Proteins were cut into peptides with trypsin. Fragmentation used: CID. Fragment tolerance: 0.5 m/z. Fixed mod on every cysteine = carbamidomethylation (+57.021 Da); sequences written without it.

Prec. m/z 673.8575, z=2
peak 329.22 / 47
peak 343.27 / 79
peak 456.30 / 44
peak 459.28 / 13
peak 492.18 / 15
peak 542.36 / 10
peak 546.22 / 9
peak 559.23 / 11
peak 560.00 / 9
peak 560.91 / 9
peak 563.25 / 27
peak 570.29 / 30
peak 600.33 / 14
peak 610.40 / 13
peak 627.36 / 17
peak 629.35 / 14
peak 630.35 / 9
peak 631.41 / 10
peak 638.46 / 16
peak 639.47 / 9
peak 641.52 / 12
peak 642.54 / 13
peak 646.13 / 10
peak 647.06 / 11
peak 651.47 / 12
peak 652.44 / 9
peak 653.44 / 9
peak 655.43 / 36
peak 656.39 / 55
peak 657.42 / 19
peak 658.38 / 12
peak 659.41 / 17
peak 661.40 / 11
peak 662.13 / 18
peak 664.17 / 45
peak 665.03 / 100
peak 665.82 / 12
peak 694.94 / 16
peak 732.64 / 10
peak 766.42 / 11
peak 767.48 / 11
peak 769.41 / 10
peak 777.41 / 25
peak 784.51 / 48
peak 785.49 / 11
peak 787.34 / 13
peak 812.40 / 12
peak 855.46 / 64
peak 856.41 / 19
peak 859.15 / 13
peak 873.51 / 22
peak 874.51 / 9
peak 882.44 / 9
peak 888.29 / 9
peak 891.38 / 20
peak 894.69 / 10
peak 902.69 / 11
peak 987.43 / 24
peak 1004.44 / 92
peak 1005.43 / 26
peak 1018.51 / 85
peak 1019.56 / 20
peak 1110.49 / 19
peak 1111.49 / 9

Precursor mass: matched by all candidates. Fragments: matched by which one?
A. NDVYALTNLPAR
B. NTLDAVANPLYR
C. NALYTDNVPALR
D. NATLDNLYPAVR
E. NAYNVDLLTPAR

Answer: A

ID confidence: near certain
Peaks accounted for: 343.27 y3 +PAR, 456.30 y4 +L, 570.29 y5 +N, 784.51 y7 +LT, 855.46 y8 +A, 1018.51 y9 +Y, 329.22 b3 +NDV, 492.18 b4 +Y, 563.25 b5 +A, 777.41 b7 +LT, 891.38 b8 +N, 1004.44 b9 +L, 766.42 y7-H2O, 546.22 b5-NH3, 873.51 b8-H2O, 665.03 parent-H2O++, 785.49 y7 iso1, 856.41 y8 iso1, 874.51 b8-H2O iso1, 1005.43 b9 iso1, 1019.56 y9 iso1